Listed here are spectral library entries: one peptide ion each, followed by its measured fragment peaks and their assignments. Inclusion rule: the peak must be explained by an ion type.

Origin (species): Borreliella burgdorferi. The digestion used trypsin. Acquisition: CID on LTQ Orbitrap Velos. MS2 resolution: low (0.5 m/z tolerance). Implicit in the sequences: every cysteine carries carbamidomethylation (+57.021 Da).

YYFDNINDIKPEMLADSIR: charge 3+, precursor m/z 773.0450
299.2; 81 a2
327.2; 44 b2
516.5; 100 y9++
561.3; 31 y5
580.5; 240 y10++
637.1; 99 y11++
686.3; 23 b5-NH3
751.6; 185 y13++
805.5; 27 y7
808.2; 71 y14++
816.3; 24 b6
865.2; 127 y15++
922.7; 186 y16++
996.3; 999 y17++
1031.5; 81 y9
1032.5; 47 y9 M+1
1045.3; 30 b8
1046.4; 17 b8 M+1
1077.7; 72 y18++
1158.6; 40 b9
1286.7; 20 b10
Confidence in the match: 99%